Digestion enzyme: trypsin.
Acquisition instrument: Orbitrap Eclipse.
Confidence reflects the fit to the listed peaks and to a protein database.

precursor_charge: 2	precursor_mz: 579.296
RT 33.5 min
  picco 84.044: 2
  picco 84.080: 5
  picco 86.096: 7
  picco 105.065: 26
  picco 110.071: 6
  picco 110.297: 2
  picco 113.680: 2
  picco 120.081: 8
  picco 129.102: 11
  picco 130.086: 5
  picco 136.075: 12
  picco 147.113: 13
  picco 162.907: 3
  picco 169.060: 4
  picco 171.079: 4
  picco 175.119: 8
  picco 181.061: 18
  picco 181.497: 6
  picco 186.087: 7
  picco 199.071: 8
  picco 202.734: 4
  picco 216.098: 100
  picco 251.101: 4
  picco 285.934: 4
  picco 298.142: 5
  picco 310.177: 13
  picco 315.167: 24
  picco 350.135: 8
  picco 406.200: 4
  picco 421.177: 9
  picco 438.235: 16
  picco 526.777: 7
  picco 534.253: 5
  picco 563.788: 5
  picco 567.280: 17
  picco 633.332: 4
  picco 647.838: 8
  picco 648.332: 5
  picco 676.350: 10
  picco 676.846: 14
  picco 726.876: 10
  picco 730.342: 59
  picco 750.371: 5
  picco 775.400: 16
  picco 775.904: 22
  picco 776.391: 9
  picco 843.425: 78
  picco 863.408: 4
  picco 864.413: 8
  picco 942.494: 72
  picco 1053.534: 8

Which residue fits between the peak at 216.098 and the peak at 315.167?
With a residue mass of 99.068, valine (V) matches the gap of 99.069.

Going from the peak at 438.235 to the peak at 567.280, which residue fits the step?
The step is 129.045; glutamate (E) has residue mass 129.043 and matches it.

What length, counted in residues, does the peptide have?
Peptide length = 10 residues.

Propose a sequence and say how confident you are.
SQVIYEGAYK
Confidence in the match: near certain
Not ruled out: none found

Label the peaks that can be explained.
84.044,imm E-H2O
84.080,imm K-NH3
86.096,imm L/I
129.102,y1-H2O
130.086,y1-NH3
136.075,imm Y
147.113,y1
199.071,b2-NH3
216.098,b2
298.142,b3-NH3
310.177,y2
315.167,b3
350.135,int YEG
406.200,int IYE
438.235,y4
526.777,y9-H2O²⁺
567.280,y5
730.342,y6
843.425,y7
942.494,y8
1053.534,y9-NH3